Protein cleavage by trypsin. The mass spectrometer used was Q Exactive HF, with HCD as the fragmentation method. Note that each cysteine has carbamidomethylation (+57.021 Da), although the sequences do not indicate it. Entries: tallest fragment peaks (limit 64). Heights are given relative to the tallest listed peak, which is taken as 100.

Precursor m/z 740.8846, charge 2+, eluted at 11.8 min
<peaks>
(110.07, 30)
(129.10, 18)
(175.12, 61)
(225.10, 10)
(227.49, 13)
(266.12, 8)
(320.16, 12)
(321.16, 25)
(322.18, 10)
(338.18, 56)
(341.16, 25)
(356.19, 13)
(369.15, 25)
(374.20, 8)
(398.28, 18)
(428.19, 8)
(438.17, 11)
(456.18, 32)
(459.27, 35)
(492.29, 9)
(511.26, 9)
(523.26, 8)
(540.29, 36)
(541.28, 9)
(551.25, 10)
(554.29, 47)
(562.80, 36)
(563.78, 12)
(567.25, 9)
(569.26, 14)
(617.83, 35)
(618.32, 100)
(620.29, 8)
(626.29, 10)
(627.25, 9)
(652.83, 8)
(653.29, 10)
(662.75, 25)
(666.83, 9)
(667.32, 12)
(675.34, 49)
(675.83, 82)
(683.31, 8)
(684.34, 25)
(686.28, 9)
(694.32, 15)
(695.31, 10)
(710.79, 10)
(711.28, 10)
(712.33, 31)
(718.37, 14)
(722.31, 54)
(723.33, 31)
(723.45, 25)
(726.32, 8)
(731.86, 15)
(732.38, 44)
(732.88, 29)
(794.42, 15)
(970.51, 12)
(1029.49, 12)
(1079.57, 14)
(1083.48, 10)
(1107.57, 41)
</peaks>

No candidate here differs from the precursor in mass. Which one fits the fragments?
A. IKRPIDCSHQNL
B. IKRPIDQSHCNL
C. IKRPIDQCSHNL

Option A.

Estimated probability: 99%
Ions assigned:
- imm H, 110.07
- y3-H2O, 356.19
- y3, 374.20
- b3, 398.28
- y4, 511.26
- b9++, 554.29
- b10++, 618.32
- y10++, 620.29
- b11-NH3++, 666.83
- b11-NH3++ 13C, 667.32
- b11++, 675.34
- y11-NH3++, 675.83
- y11++, 684.34
- b6, 723.45
- precursor-NH3++, 732.38
- b8, 970.51
- y9, 1083.48
- b9, 1107.57